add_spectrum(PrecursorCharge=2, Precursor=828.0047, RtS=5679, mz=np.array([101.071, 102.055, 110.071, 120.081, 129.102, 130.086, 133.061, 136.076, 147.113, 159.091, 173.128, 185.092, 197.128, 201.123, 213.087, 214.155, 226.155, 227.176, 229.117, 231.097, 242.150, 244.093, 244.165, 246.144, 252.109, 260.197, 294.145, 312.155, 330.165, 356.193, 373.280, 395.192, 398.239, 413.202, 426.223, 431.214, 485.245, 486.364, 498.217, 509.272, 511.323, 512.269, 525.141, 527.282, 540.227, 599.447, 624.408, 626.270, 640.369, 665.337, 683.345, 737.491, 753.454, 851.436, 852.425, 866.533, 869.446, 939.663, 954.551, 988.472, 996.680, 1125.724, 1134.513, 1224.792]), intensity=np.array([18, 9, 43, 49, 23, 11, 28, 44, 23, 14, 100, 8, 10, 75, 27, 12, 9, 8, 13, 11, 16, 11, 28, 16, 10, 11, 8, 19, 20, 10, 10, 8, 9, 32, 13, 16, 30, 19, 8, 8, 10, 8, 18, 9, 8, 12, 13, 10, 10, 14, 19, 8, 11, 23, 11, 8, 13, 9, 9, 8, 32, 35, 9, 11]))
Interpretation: TVETVEGGGLIILLLK 0.99
Theoretical neutral mass: 1653.9917 Da | Backbone bonds with an ion: 11 of 15 | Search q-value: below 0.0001 | From protein: RNA cytidine acetyltransferase (l(1)G0020, Q9W3C1) | Protein positions: 134-149 | Protein's organism: Drosophila melanogaster | Order not shown by the fragments: T1-V2, G8-I11
Identified fragments: 147.113 (y1 +K); 260.197 (y2 +L); 373.280 (y3 +L); 486.364 (y4 +L); 599.447 (y5 +I); 939.663 (y9); 996.680 (y10 +G); 1125.724 (y11 +E); 1224.792 (y12 +V); 201.123 (b2 +TV); 330.165 (b3 +E); 431.214 (b4 +T); 129.102 (y1-H2O); 130.086 (y1-NH3); 312.155 (b3-H2O); 413.202 (b4-H2O); 512.269 (b5-H2O); 173.128 (a2); 244.093 (int(EGG)); 102.055 (immonium E)

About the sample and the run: Origin (species): Drosophila melanogaster. Enzymatic digestion was performed using trypsin. How were the spectra acquired? On Q Exactive, using HCD.